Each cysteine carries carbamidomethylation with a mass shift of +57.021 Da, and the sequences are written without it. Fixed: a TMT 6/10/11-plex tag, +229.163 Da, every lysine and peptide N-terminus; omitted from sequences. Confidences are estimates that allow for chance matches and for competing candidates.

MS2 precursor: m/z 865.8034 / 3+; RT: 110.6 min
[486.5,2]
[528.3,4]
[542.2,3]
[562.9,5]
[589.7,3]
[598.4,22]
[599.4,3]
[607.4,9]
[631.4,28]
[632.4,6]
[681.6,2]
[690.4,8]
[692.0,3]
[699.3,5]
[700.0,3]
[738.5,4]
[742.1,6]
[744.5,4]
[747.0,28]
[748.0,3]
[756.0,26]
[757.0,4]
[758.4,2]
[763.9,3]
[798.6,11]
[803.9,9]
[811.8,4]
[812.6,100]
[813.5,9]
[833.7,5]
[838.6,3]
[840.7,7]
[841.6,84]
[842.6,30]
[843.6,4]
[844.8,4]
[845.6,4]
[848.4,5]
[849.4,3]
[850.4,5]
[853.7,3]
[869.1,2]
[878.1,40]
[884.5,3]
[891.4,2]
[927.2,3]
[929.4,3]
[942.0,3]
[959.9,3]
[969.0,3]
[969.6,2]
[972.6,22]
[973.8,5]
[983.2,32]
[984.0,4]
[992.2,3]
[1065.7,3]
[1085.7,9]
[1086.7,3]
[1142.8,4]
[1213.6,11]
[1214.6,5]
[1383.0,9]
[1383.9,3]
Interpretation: TSNSQHGNSAPSLLMPLPGTK, probability 0.99
Elemental formula: C106[13C]8H189N29[15N]2O35S
Calculated mass: 2594.3892 Da
Mass error: -0.3 ppm
Intensity explained: 76%
Backbone bonds with an ion: 8 of 20
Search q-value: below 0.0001
Protein match: Synergin gamma (SYNRG, Q9UMZ2)
Species: Homo sapiens
Labelled peaks:
m/z 631.4: y4
m/z 744.5: y5
m/z 841.6: y6
m/z 972.6: y7
m/z 1085.7: y8
m/z 1383.0: y11
m/z 692.0: y11++
m/z 884.5: b6
m/z 528.3: b8++
m/z 1213.6: b10
m/z 607.4: b10++
m/z 812.6: b14++
m/z 878.1: b15++
m/z 983.2: b17++
m/z 598.4: b10-H2O++
m/z 747.0: b13-H2O++
m/z 756.0: b13++ or y20+++
m/z 803.9: b14-NH3++ or b14-H2O++
m/z 632.4: y4 iso1
m/z 842.6: y6 iso1
m/z 973.8: y7 iso1
m/z 1086.7: y8 iso1
m/z 1214.6: b10 iso1
m/z 1383.9: y11 iso1

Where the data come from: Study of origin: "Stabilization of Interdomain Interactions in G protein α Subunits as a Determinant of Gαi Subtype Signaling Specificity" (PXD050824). The sample is from Homo sapiens. Proximity-labeling proteomics compared the interaction partners of the closely related G protein subunits Gαi1 and Gαi2 to explain why Gαi1 engages targets such as PDZ-RhoGEF more strongly. Labeled proteins were digested on bead, multiplexed with TMT 11-plex and fractionated, so each run mixes all conditions. Proteolytic enzyme: trypsin. Fragmentation by CID; spectra measured on Orbitrap Fusion. Fragment tolerance: 0.5 m/z.